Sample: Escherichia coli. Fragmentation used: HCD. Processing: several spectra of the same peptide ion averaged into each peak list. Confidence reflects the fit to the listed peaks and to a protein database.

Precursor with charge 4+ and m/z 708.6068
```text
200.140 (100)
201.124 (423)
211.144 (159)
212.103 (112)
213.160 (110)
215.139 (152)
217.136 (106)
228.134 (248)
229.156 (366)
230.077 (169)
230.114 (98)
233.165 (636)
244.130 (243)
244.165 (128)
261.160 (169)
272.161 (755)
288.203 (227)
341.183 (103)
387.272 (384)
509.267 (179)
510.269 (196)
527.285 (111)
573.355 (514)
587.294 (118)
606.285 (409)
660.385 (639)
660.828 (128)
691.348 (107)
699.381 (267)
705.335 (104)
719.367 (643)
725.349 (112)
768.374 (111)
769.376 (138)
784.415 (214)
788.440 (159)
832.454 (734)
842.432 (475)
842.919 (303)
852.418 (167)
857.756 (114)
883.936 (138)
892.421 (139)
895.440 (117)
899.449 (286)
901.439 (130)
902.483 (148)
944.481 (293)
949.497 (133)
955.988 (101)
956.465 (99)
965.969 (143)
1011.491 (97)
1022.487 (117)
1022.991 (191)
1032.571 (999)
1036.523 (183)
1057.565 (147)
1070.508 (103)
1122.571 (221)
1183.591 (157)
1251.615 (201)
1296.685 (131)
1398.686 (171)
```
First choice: LFGYSHIDHLIHFEGYNQSWVIR (99%)
Mods: none
Elemental formula: C134H187N35O34
Calculated monoisotopic mass: 2830.3980 Da
Share of listed intensity explained: 33%
Cleavages seen: 15 of 22
Fragment ions: {"233.165": "a2+", "261.160": "b2+", "288.203": "y2+", "387.272": "y3+", "573.355": "y4+", "660.385": "y5+", "705.335": "b6+", "768.374": "y12++", "788.440": "y6+", "857.756": "y21+++", "883.936": "b15++", "902.483": "y7+", "944.481": "parent+++", "956.465": "b16-H2O++", "1022.487": "b17++", "1022.991": "b17++ isotope", "1070.508": "b9+", "1122.571": "y9+", "1183.591": "b10+", "1251.615": "y10+", "1296.685": "b11+", "1398.686": "y11+"}